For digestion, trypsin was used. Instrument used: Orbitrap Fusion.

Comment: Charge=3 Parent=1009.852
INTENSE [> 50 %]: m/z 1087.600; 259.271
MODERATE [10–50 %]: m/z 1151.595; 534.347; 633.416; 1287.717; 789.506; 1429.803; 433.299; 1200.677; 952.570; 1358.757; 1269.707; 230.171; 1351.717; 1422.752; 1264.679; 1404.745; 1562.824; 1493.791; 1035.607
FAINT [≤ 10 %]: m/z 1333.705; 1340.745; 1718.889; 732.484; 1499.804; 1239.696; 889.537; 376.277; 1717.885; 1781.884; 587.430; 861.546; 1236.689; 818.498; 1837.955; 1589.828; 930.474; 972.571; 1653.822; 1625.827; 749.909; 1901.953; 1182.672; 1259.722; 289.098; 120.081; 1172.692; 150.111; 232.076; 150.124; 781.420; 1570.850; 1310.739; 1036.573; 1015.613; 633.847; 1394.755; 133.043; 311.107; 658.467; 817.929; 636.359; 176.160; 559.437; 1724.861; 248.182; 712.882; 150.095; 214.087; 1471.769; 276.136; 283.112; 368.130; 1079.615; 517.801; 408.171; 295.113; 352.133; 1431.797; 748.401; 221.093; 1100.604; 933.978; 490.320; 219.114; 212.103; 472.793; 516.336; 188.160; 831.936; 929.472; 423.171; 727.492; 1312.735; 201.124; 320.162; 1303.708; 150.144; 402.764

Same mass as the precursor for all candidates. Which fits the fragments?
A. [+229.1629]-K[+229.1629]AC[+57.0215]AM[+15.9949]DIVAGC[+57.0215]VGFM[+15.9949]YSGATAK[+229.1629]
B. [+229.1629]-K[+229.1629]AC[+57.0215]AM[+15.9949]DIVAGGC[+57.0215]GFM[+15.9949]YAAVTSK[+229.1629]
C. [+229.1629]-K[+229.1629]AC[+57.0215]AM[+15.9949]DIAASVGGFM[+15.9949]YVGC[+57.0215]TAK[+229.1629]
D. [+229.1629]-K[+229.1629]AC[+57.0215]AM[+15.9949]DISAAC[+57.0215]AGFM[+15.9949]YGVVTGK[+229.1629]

Answer: D, [+229.1629]-K[+229.1629]AC[+57.0215]AM[+15.9949]DISAAC[+57.0215]AGFM[+15.9949]YGVVTGK[+229.1629].

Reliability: 99%
Fragment assignments: y1 +K[+229.1629] 376.277, y2 +G 433.299, y3 +T 534.347, y4 +V 633.416, y5 +V 732.484, y6 +G 789.506, y7 +Y 952.570, y10 +GFM[+15.9949] 1303.708, b1 +[+229.1629]-K[+229.1629] 587.430, b2 +A 658.467, b3 +C[+57.0215] 818.498, b4 +A 889.537, b5 +M[+15.9949] 1036.573, b6 +D 1151.595, b7 +I 1264.679, b8 +S 1351.717, b9 +A 1422.752, b10 +A 1493.791, b11 +C[+57.0215] 1653.822, b12 +A 1724.861, b13 +G 1781.884, y3-H2O 516.336, y8-CH4SO 1035.607, y9-CH4SO 1182.672, y10-CH4SO 1239.696, y11-CH4SO 1310.739, y16-NH3^2+ 930.474, b5-CH4SO 972.571, b6-CH4SO 1087.600, b8-CH4SO 1287.717, b8-H2O 1333.705, b9-CH4SO 1358.757, b9-H2O 1404.745, b11-CH4SO 1589.828, b13-CH4SO 1717.885, a1 559.437, a4 861.546, a7 1236.689, a9 1394.755, a11 1625.827, internal IS 201.124, internal YG 221.093, internal AC[+57.0215] 232.076, internal AGF 276.136, internal M[+15.9949]Y-CO 283.112, internal C[+57.0215]AG 289.098, internal FM[+15.9949] 295.113, internal M[+15.9949]Y 311.107, internal YGV 320.162, internal GFM[+15.9949] 352.133, internal M[+15.9949]YG 368.130, internal AGFM[+15.9949] 423.171, imm F 120.081, imm C(cam) 133.043, cleaved tag 230.171, b13-CH4SO 13C 1718.889